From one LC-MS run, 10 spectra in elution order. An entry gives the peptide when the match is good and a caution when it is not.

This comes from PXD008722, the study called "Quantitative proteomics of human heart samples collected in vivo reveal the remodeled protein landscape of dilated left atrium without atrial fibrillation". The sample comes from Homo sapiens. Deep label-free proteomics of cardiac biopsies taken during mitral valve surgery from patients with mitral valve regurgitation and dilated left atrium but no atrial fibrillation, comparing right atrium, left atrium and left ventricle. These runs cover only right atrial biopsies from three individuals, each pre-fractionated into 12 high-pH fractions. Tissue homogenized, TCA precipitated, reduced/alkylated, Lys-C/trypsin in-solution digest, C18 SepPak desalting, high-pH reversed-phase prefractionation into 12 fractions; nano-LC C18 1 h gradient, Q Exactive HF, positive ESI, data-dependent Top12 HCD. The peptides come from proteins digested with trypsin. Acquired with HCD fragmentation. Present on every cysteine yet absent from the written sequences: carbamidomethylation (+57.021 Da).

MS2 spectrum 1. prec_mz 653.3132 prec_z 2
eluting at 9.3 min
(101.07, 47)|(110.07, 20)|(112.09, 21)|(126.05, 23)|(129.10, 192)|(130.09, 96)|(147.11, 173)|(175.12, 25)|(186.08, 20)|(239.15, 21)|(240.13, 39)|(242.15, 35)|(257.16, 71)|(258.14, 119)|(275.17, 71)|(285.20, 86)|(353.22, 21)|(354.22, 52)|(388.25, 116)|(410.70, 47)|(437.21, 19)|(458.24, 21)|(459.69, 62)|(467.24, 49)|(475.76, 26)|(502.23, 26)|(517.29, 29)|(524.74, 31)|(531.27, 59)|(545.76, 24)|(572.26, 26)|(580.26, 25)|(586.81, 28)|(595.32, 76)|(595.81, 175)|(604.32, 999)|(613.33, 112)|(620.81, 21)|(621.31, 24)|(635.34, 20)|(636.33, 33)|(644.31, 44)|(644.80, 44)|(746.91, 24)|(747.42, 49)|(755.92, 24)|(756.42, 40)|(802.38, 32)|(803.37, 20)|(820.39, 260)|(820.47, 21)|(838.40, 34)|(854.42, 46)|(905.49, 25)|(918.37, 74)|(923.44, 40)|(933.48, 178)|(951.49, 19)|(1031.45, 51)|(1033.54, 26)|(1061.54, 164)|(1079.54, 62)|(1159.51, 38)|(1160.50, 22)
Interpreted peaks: y1 at 147.11 | y2 at 275.17 | y3 at 388.25 | y7 at 854.42 | b2 at 285.20 | b7 at 918.37 | b7^2 at 459.69 | b8 at 1031.45 | b9 at 1159.51 | b9^2 at 580.26 | y1-H2O at 129.10 | y1-NH3 at 130.09 | y2-H2O at 257.16 | y2-NH3 at 258.14 | y8-H3PO4 at 923.44 | b3-H3PO4 at 354.22 | b4-H3PO4 at 517.29 | b7-H3PO4 at 820.39 | b7-H3PO4^2 at 410.70 | b8-H3PO4 at 933.48 | b8-H3PO4^2 at 467.24 | b9-H3PO4 at 1061.54 | b9-H3PO4^2 at 531.27 | precursor-H3PO4^2 at 604.32 | precursor-H2O^2 at 644.31 | precursor-NH3^2 at 644.80 | internal LQ at 242.15 | immonium Q at 101.07 | immonium R-NH3 at 112.09
Candidate peptides:
1. RKS(+79.97)YTSDLQK (confident)
Monoisotopic mass: 1304.6126 Da; Precursor error: -0.6 ppm; Matched intensity: 73%; Neutral mass: 1304.612 Da

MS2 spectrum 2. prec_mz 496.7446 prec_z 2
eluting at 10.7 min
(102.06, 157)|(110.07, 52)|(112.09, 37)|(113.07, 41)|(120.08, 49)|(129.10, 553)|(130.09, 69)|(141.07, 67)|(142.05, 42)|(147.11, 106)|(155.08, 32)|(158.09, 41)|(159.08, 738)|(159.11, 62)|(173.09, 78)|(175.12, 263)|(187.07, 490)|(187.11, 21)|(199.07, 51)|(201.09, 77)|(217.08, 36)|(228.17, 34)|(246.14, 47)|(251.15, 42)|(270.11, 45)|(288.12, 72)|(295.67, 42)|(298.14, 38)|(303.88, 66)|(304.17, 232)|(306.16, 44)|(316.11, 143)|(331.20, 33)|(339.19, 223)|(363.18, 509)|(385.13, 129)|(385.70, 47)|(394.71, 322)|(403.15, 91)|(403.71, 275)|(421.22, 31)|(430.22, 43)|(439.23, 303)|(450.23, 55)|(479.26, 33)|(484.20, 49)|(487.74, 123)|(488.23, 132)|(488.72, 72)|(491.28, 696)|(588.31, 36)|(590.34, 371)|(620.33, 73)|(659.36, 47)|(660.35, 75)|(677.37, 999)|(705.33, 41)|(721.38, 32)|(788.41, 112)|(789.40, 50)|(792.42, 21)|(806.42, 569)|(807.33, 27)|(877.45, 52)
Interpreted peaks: y1 at 175.12 | y2 at 306.16 | y3 at 363.18 | y4 at 491.28 | y4^2 at 246.14 | y5 at 590.34 | y5^2 at 295.67 | y6 at 677.37 | y6^2 at 339.19 | y7 at 806.42 | y7^2 at 403.71 | y8 at 877.45 | y8^2 at 439.23 | b2 at 187.07 | b3 at 316.11 | b4 at 403.15 | y1-NH3 at 158.09 | y6-H2O at 659.36 | y6-NH3 at 660.35 | y7-H2O at 788.41 | y7-NH3 at 789.40 | y7-H2O^2 at 394.71 | y8-H2O^2 at 430.22 | b4-H2O at 385.13 | b5-H2O at 484.20 | a2 at 159.08 | a3 at 288.12 | precursor-H2O^2 at 487.74 | precursor-NH3^2 at 488.23 | internal SV-CO at 159.11 | internal AE-CO at 173.09 | internal SV at 187.11 | internal ES-H2O at 199.07 | internal AE at 201.09 | internal ES at 217.08 | internal VK at 228.17 | immonium E at 102.06 | immonium R-NH3 at 112.09
Candidate peptides:
1. N(+0.98)AESVKGMR (confident)
Monoisotopic mass: 991.4757 Da; Precursor error: -1.0 ppm; Matched intensity: 80%; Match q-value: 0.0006; Neutral mass: 991.475 Da

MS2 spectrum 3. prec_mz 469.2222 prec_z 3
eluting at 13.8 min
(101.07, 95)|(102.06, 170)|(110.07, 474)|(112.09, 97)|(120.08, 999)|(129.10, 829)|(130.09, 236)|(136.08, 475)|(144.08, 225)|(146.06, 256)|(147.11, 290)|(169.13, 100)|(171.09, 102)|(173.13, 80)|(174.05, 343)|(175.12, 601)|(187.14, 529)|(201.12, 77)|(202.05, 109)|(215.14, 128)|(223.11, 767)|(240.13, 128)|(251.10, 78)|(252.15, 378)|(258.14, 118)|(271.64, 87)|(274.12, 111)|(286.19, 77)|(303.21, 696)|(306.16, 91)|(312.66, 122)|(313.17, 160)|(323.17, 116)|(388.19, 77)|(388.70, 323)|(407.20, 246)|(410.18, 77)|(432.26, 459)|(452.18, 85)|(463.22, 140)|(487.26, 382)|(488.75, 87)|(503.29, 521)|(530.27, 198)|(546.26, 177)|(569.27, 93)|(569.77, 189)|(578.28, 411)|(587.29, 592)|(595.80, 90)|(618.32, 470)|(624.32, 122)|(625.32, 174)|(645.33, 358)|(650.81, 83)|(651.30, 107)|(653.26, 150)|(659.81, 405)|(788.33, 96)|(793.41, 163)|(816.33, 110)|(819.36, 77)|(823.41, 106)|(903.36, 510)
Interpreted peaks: y1 at 175.12 | y2 at 303.21 | y3 at 432.26 | y4 at 503.29 | y4^2 at 252.15 | y5 at 618.32 | y8^2 at 578.28 | y9^2 at 659.81 | b2 at 251.10 | b3 at 407.20 | b5 at 788.33 | b6 at 903.36 | b6^2 at 452.18 | y2-NH3 at 286.19 | y6-NH3 at 819.36 | y6-NH3^2 at 410.18 | y8-H2O^2 at 569.27 | y8-NH3^2 at 569.77 | y9-H2O^2 at 650.81 | y9-NH3^2 at 651.30 | a2 at 223.11 | precursor-H2O^3 at 463.22 | internal EK-H2O at 240.13 | internal EK at 258.14 | internal RYW(+31.99)D at 653.26 | immonium E at 102.06 | immonium R-NH3 at 112.09 | immonium Y at 136.08
Candidate peptides:
1. SYRYW(+31.99)DAEKR (fairly confident)
Monoisotopic mass: 1404.6422 Da; Precursor error: +1.8 ppm; Matched intensity: 48%; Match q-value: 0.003; Neutral mass: 1404.645 Da

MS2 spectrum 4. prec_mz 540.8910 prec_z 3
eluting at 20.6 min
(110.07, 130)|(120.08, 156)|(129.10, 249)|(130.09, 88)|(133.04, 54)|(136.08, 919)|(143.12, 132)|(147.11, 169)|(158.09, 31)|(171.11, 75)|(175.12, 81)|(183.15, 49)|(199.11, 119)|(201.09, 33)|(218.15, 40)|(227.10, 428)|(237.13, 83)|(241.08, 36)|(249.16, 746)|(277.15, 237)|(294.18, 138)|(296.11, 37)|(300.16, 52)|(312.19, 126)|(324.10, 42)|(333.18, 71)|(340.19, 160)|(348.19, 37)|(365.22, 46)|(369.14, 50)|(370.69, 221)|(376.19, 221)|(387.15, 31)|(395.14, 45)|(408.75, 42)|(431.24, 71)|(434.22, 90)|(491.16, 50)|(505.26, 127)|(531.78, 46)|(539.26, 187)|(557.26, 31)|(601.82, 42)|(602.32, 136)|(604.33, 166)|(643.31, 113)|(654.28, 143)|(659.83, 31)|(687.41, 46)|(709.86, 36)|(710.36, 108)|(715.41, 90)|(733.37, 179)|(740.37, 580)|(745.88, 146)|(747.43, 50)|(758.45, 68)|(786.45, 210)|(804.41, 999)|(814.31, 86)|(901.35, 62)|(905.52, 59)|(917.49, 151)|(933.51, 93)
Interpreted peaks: y1 at 175.12 | y4 at 376.19 | y5 at 539.26 | y6 at 654.28 | y7 at 814.31 | y8 at 901.35 | b2 at 171.11 | b3 at 300.16 | b5 at 557.26 | y1-NH3 at 158.09 | a2 at 143.12 | internal EEQ-H2O at 369.14 | internal EEQ at 387.15 | immonium C(cam) at 133.04 | immonium Y at 136.08
Candidate peptides:
1. AVEEQYSCDYGSGR (confident)
Monoisotopic mass: 1619.6522 Da; Precursor error: -0.6 ppm; Matched intensity: 23%; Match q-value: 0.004; Neutral mass: 1619.651 Da

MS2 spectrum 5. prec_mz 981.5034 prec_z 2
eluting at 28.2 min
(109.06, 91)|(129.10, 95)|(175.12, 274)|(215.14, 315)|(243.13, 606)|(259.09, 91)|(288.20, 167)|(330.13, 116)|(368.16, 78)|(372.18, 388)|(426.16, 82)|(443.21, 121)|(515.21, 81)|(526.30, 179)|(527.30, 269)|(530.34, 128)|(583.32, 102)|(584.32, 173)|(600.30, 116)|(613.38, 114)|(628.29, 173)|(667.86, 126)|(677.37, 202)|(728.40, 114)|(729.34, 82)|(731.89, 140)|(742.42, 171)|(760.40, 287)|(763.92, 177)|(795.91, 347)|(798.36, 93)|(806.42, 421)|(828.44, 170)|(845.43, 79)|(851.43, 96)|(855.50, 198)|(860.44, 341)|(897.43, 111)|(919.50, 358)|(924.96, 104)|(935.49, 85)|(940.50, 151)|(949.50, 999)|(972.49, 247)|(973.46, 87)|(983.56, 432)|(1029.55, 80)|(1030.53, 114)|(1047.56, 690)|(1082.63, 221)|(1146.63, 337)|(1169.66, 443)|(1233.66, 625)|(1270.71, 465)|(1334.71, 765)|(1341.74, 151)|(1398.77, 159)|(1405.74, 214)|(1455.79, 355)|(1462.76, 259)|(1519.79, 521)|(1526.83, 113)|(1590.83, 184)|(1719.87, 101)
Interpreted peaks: none made
Candidate peptides: unknown
Neutral mass: 1960.992 Da

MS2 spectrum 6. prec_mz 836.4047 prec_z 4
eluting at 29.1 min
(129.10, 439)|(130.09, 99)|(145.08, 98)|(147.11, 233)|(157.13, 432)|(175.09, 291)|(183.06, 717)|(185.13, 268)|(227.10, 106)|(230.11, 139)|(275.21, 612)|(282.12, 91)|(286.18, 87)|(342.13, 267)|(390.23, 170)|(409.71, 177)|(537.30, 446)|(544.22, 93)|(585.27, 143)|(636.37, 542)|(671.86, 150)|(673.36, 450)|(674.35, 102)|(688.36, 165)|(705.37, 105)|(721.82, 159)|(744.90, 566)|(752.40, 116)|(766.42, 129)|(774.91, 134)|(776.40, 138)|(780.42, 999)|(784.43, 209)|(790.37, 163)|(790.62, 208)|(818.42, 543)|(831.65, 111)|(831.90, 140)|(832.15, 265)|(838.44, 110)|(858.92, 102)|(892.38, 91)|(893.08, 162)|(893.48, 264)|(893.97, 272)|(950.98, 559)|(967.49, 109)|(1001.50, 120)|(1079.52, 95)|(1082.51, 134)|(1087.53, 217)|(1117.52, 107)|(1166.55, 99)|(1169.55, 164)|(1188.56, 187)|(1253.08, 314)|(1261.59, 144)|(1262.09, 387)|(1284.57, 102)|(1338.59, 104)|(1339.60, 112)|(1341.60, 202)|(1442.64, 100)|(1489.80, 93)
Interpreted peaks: y1 at 147.11 | y2 at 275.21 | y3 at 390.23 | y4 at 537.30 | y5 at 636.37 | y6 at 838.44 | y7 at 967.49 | y8 at 1082.51 | y9 at 1169.55 | y9^2 at 585.27 | y10 at 1284.57 | y11 at 1341.60 | y12 at 1442.64 | y12^2 at 721.82 | y15^2 at 892.38 | y29^4 at 790.37 | b2 at 185.13 | b3 at 286.18 | b8 at 784.43 | b15^2 at 744.90 | b16^2 at 780.42 | b19^2 at 950.98 | b20^2 at 1001.50 | b22^2 at 1087.53 | b24^2 at 1188.56 | b25^2 at 1253.08 | y1-H2O at 129.10 | y1-NH3 at 130.09 | b8-H2O at 766.42 | a2 at 157.13 | precursor-H2O^4 at 831.90 | precursor-NH3^4 at 832.15 | internal PE at 227.10 | internal TQ at 230.11 | internal PED at 342.13 | y29^4 iso1 at 790.62
Candidate peptides:
1. AITQGNKAPARPAPDAPEDTGDSDEW(+15.99)VFDKK (fairly confident)
Monoisotopic mass: 3341.5800 Da; Precursor error: +2.9 ppm; Matched intensity: 63%; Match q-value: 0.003; Neutral mass: 3341.590 Da

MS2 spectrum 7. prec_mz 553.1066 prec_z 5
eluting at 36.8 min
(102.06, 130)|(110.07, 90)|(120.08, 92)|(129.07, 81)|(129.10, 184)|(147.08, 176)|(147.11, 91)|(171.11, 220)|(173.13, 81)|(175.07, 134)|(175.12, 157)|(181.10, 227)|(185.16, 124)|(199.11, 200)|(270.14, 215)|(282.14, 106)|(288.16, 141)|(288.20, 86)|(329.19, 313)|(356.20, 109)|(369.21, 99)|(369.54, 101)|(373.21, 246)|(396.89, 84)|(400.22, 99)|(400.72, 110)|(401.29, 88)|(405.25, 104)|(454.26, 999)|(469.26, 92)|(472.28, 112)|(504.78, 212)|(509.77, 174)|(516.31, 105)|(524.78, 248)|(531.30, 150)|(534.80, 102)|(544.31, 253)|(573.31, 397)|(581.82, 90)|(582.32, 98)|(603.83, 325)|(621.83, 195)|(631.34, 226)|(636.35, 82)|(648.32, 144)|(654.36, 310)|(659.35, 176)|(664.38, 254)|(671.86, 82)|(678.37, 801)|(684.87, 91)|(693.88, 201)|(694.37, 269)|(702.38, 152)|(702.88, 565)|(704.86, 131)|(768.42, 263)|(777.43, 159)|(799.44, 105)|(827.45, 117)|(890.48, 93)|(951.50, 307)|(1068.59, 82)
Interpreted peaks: y1 at 175.12 | y3 at 329.19 | y6^2 at 356.20 | y8^2 at 454.26 | y9^2 at 504.78 | y10^3 at 369.21 | y11^2 at 603.83 | y12^2 at 654.36 | y13^2 at 702.88 | b2 at 175.07 | b3 at 288.16 | b8 at 951.50 | b9^2 at 524.78 | b10^2 at 573.31 | b11^2 at 621.83 | b12^2 at 678.37 | b14^2 at 777.43 | y8-NH3 at 890.48 | y10-H2O^2 at 544.31 | y13-H2O^2 at 693.88 | y15-NH3^2 at 799.44 | b3-H2O at 270.14 | b14-H2O^2 at 768.42 | a2 at 147.08 | internal PT-CO at 171.11 | internal PT-H2O at 181.10 | internal PT at 199.11 | internal PPPL at 405.25 | immonium E at 102.06 | immonium H at 110.07 | y10^3 iso1 at 369.54
Candidate peptides:
1. SSILQHERPPPLPTTPTPVPREPGR via the M+2 peak (confident)
Monoisotopic mass: 2758.4878 Da; Matched intensity: 65%; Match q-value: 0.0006; Neutral mass: 2760.497 Da (M+2 peak)

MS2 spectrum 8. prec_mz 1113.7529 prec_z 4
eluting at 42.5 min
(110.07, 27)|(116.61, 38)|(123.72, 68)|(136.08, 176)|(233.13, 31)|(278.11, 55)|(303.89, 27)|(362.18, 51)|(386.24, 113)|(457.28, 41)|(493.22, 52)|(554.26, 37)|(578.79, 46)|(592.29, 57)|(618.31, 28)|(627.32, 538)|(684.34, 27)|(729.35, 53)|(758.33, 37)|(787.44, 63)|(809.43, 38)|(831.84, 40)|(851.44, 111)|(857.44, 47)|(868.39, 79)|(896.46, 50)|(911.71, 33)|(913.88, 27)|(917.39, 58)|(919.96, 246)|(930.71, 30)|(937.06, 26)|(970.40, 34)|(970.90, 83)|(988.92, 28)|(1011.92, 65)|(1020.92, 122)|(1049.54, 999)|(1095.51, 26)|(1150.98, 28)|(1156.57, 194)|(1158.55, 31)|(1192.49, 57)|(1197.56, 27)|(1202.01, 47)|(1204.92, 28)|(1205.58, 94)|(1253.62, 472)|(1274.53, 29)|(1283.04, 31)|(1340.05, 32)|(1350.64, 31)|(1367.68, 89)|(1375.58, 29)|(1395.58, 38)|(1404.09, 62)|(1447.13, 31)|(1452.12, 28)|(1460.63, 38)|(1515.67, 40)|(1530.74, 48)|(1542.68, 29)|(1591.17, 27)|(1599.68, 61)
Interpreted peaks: y4 at 386.24 | y8 at 809.43 | y9 at 896.46 | y11 at 1156.57 | y11^2 at 578.79 | y12 at 1253.62 | y12^2 at 627.32 | y13 at 1367.68 | y13^2 at 684.34 | y14 at 1530.74 | y22^2 at 1205.58 | b15^2 at 913.88 | b16^2 at 970.90 | b20^2 at 1202.01 | b26^2 at 1542.68 | b27^2 at 1599.68 | y12-H2O^2 at 618.31 | y13-NH3 at 1350.64 | b3-NH3 at 362.18 | b4-NH3 at 493.22 | b5-NH3 at 592.29 | b6-NH3 at 729.35 | b7-NH3 at 857.44 | b13-NH3 at 1515.67 | b13-NH3^2 at 758.33 | b21-H2O^2 at 1274.53 | b24-H2O^2 at 1395.58 | b25-H2O^2 at 1452.12 | b27-NH3^2 at 1591.17 | internal YN at 278.11 | immonium H at 110.07 | immonium Y at 136.08
Candidate peptides:
1. QIHMVHKPDDDTDMYNTPYTYNAGLYNPPYSAQSHPAAK via the M+1 peak (doubtful)
2. Q(+0.98)IHMVHKPDDDTDMYNTPYTYNAGLYNPPYSAQSHPAAK (doubtful)
3. QIHMVHKPDDDTDMYN(+0.98)TPYTYNAGLYNPPYSAQSHPAAK (doubtful)
4. QIHMVHKPDDDTDMYNTPYTYN(+0.98)AGLYNPPYSAQSHPAAK (doubtful)
Neutral mass: 4450.982 Da (M+1 peak)

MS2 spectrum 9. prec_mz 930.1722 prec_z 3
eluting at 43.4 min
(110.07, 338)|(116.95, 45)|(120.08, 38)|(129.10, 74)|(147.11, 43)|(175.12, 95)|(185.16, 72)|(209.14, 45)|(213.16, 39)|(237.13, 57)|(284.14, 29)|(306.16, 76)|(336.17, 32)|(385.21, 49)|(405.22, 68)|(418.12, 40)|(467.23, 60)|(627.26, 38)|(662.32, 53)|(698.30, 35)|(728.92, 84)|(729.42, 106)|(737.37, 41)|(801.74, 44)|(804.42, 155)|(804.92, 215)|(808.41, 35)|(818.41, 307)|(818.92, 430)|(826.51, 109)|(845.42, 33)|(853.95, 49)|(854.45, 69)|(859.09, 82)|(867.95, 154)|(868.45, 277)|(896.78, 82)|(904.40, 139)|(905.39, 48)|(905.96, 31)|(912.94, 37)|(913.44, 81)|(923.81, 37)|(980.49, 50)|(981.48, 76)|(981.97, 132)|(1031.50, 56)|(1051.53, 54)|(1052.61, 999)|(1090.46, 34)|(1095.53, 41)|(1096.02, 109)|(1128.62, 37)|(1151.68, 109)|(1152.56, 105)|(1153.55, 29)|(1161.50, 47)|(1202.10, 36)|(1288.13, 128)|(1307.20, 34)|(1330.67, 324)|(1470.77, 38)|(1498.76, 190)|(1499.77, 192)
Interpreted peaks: y1 at 175.12 | y7 at 826.51 | y9 at 1052.61 | y10 at 1151.68 | y13^2 at 728.92 | b11 at 1128.62 | b13 at 1330.67 | b15 at 1498.76 | b16^2 at 818.41 | b17^2 at 867.95 | a15 at 1470.77 | internal VL-CO at 185.16 | internal HV-CO at 209.14 | internal VL at 213.16 | internal HV at 237.13 | internal PAH at 306.16 | internal PAHV at 405.22 | immonium H at 110.07 | immonium F at 120.08 | y13^2 iso1 at 729.42 | b16^2 iso1 at 818.92 | b17^2 iso1 at 868.45 | b15 iso1 at 1499.77
Candidate peptides:
1. FRVLAVNAAGESDPAHVPEPVLVKDR via the M+2 peak (fairly confident)
Monoisotopic mass: 2785.4875 Da; Matched intensity: 62%; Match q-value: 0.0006; Neutral mass: 2787.495 Da (M+2 peak)

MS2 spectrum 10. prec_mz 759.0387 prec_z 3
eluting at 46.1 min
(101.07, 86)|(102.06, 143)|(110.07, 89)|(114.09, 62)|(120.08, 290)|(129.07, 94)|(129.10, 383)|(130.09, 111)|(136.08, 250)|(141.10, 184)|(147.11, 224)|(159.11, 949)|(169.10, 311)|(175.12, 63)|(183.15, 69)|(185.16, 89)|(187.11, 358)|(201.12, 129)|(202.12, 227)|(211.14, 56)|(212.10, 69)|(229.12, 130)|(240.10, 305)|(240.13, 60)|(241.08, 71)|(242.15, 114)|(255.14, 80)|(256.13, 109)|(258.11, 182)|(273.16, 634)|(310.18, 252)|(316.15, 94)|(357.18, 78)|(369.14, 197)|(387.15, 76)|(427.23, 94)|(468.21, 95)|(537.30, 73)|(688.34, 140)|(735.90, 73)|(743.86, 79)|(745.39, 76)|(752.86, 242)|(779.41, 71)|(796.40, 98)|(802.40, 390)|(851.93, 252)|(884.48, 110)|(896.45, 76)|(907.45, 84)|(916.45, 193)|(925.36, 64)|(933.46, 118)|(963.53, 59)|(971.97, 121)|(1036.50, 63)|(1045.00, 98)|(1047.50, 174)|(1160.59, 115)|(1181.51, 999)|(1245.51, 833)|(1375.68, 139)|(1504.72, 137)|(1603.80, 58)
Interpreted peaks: y1 at 147.11 | y2 at 310.18 | y4 at 537.30 | y6 at 796.40 | y7 at 933.46 | y8 at 1047.50 | y9 at 1160.59 | y11 at 1375.68 | y11^2 at 688.34 | y12 at 1504.72 | y12^2 at 752.86 | y13 at 1603.80 | y13^2 at 802.40 | y14^2 at 851.93 | y15^2 at 916.45 | y17^2 at 1045.00 | b2 at 187.11 | b3 at 316.15 | y1-H2O at 129.10 | y1-NH3 at 130.09 | y12-H2O^2 at 743.86 | y15-H2O^2 at 907.45 | y16-NH3^2 at 971.97 | y17-NH3^2 at 1036.50 | b2-H2O at 169.10 | a2 at 159.11 | internal VE-CO at 201.12 | internal VE at 229.12 | internal EQ-H2O at 240.10 | internal QL at 242.15 | internal EQ at 258.11 | internal VEQ at 357.18 | internal EQE-H2O at 369.14 | internal EQE at 387.15 | immonium Q at 101.07 | immonium E at 102.06 | immonium H at 110.07 | immonium Y at 136.08
Candidate peptides:
1. SVEQEVVQ(+0.98)SQLNHCVNLYK (confident)
Monoisotopic mass: 2274.0950 Da; Precursor error: -0.3 ppm; Matched intensity: 60%; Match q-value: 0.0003; Neutral mass: 2274.094 Da